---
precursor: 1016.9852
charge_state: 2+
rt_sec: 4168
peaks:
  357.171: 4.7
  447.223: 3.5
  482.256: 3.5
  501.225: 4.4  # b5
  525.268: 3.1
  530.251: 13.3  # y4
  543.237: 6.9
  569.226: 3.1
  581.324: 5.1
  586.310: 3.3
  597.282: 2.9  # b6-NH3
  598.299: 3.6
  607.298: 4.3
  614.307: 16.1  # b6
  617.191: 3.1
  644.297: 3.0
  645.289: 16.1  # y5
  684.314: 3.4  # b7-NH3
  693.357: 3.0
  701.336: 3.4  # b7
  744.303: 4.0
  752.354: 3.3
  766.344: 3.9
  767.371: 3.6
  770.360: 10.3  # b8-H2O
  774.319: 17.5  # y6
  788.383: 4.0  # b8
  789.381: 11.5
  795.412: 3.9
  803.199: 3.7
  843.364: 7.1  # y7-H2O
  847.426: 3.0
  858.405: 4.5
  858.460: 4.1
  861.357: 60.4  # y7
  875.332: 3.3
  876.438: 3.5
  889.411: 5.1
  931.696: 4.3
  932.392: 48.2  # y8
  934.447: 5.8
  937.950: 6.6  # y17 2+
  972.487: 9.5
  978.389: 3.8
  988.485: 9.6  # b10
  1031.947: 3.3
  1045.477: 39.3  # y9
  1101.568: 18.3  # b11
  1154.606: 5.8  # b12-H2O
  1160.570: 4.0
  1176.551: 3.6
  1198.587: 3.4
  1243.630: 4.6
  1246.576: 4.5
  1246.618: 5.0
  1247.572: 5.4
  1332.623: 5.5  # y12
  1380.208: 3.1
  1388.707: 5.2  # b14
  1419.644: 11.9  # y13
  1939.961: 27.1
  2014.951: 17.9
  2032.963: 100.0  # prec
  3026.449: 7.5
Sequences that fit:
#1 SAVQDLSSSILASEDPEER [0.99]
Modifications: none
Elemental formula: C83H137N23O36
Precursor error: -1.9 ppm
Matched intensity: 65%
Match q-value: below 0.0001
Species: Bos taurus
Measured neutral mass: 2031.956 Da
Order taken from the database: S1-A2, V3-D5, S9-I10, P16-R19

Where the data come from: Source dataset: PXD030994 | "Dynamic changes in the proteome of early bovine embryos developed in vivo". The sample was sourced from Bos taurus. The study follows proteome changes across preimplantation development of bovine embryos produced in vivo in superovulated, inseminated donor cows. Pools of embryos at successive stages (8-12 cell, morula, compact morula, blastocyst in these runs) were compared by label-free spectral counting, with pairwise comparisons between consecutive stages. Embryo pools lysed, reduced, alkylated and Trypsin/LysC digested with PreOmics iST kit; one embryo-equivalent (~300 ng) on Aurora C18 nanoLC column, 120 min gradient, timsTOF Pro DDA-PASEF; spectral counting quantification. Proteins were cut into peptides with trypsin. Instrument = timsTOF Pro.